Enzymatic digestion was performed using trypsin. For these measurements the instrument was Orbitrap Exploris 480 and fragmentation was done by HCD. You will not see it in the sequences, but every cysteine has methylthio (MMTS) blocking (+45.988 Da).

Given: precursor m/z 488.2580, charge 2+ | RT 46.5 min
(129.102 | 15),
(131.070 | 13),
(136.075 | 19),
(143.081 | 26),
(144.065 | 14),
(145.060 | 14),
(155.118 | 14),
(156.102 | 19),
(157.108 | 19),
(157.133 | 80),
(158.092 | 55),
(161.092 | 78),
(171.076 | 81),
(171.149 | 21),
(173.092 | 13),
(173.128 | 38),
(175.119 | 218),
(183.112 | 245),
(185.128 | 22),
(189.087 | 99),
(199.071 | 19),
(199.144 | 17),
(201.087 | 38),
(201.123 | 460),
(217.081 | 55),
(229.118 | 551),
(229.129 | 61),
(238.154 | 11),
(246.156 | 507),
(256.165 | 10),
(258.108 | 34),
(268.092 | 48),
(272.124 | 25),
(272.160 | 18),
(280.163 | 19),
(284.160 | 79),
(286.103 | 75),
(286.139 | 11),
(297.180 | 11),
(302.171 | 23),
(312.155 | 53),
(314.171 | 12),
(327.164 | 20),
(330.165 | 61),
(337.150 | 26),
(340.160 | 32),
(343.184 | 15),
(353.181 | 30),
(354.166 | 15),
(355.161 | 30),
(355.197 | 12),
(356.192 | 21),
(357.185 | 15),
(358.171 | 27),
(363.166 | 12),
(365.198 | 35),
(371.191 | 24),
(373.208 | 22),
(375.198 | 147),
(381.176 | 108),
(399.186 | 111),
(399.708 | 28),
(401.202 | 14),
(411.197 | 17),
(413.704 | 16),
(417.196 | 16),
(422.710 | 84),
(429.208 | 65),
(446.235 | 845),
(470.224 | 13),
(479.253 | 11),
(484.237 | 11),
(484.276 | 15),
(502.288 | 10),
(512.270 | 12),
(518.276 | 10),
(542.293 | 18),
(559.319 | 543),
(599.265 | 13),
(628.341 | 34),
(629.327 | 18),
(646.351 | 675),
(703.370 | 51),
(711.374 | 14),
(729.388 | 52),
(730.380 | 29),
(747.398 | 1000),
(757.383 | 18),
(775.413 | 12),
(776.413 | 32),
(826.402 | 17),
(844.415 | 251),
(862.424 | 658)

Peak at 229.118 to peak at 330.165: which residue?
Here the gap is 101.047, a match for threonine (T) with its residue mass of 101.048.

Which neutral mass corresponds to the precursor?
Take the m/z, subtract 1.00728, multiply what remains by 2, and you get 974.501 Da.

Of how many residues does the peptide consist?
Number of residues: 9.

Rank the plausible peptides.
LDTSIAEAR
Estimated confidence: high
Competing matches: none

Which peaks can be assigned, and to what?
157.108 [y1-H2O]; 157.133 [IA-CO internal]; 158.092 [y1-NH3]; 161.092 [TS-CO internal]; 171.076 [TS-H2O internal]; 173.092 [AE-CO internal]; 175.119 [y1]; 185.128 [IA internal]; 189.087 [TS internal]; 199.071 [DT-H2O internal]; 201.087 [AE internal]; 201.123 [a2]; 217.081 [DT internal]; 229.118 [b2]; 229.129 [y2-NH3]; 246.156 [y2]; 272.124 [AEA internal]; 272.160 [SIA internal]; 280.163 [y5^2+]; 302.171 [a3]; 312.155 [b3-H2O]; 314.171 [IAE internal]; 330.165 [b3]; 357.185 [y3-H2O]; 358.171 [y3-NH3]; 365.198 [y7-H2O^2+]; 373.208 [TSIA internal]; 375.198 [y3]; 399.186 [b4-H2O]; 401.202 [SIAE internal]; 417.196 [b4]; 422.710 [y8-H2O^2+]; 429.208 [y4-NH3]; 446.235 [y4]; 479.253 [prec-H2O^2+]; 512.270 [b5-H2O]; 542.293 [y5-NH3]; 559.319 [y5]; 628.341 [y6-H2O]; 629.327 [y6-NH3]; 646.351 [y6]; 729.388 [y7-H2O]; 747.398 [y7]; 844.415 [y8-H2O]; 862.424 [y8]